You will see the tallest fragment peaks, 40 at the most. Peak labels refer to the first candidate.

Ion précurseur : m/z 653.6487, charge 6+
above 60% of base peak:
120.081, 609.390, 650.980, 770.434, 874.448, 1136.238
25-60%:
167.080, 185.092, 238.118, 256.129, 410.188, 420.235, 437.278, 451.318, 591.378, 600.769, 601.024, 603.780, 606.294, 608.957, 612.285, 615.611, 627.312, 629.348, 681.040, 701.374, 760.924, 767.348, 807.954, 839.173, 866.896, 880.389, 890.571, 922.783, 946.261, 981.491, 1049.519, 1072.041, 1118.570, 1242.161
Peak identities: 451.318 y1, 609.390 y3, 890.571 y6, 1072.041 y21++, 591.378 y3-H2O, 437.278 y6-NH3++, 629.348 y10-H2O++, 701.374 y12-H2O++, 238.118 internal-PSA-H2O, 256.129 internal-PSA, 120.081 imm. F
Matches:
1) [+42.0106]-AEPSAATQSHSISSSSFGAEPSAPGGGGSPGAC[+57.0215]PALGTK[+304.2071]	tentative, 60%

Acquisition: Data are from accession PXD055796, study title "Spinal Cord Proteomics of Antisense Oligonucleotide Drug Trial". Source organism: Homo sapiens. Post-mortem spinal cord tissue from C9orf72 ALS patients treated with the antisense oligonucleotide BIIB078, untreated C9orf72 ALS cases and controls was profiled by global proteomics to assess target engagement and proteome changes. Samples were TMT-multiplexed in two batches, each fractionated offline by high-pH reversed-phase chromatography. Proteins were digested with trypsin. Spectra from Orbitrap Astral, fragmentation method HCD.